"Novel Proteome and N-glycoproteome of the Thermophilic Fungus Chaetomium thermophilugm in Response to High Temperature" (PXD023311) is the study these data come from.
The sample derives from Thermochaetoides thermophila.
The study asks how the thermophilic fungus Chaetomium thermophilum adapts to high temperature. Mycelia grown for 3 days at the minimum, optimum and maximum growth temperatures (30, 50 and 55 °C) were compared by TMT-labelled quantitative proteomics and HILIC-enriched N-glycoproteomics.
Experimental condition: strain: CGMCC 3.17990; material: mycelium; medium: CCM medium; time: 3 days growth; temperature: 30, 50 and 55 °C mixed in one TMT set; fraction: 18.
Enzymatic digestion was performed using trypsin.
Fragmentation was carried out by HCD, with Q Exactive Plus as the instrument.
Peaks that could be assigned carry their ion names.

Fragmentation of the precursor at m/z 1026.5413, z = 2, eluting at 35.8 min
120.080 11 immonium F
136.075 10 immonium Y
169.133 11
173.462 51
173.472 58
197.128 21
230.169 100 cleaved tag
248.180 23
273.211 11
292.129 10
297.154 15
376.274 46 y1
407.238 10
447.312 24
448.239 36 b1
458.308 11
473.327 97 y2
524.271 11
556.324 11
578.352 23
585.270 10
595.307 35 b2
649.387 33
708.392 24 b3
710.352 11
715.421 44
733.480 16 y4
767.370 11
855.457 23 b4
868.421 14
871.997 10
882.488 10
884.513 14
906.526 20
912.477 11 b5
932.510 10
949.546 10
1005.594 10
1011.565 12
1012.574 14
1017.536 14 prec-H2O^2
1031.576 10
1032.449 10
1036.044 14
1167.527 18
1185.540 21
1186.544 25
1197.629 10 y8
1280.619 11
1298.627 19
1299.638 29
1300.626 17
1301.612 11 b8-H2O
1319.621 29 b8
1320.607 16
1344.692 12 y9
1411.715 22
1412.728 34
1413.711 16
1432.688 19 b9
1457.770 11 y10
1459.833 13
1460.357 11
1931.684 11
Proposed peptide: [+229.1629]-W[+31.9898]FLFGYEDLFPK[+229.1629] (90%)
Mass error: -6.3 ppm; Bonds covered: 9 of 11; Residues whose order the peaks leave open: Y6-D8